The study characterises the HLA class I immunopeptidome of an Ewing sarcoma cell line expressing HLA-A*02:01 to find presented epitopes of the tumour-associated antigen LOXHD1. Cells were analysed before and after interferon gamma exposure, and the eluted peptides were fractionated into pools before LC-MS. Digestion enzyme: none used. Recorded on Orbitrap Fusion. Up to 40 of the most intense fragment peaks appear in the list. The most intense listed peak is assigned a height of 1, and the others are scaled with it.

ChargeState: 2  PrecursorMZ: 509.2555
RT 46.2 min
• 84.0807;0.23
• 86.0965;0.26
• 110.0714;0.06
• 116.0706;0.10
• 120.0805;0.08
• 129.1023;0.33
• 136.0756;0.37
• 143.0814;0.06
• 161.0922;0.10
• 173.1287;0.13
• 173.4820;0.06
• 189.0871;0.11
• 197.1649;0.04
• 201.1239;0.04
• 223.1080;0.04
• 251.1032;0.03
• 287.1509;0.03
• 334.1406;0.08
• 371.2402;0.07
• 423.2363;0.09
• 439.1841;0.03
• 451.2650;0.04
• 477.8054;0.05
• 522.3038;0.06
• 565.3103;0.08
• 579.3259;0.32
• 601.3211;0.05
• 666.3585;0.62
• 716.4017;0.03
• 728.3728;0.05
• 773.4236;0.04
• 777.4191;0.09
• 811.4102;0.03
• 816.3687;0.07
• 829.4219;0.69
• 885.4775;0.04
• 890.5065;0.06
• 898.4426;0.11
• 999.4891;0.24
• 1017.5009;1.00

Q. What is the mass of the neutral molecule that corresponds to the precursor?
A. 1016.496 Da; that is (m/z − 1.00728) times 2.

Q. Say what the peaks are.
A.
120.0805	imm. F
136.0756	imm. Y
161.0922	a2
189.0871	b2
223.1080	int(YS-CO)
251.1032	int(YS)
334.1406	b3-H2O
423.2363	y3
439.1841	b4
522.3038	y4
579.3259	y5
666.3585	y6
811.4102	y7-H2O
829.4219	y7
898.4426	b8
1017.5009	precursor

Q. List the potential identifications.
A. {"STYSGVFRT": "high, 99%"}
Likely also present: KLLDM[Oxidation]VGKV (2+, m/z 509.80): b6 716.4017, b7 773.4236, y7 777.4191, y8 890.5065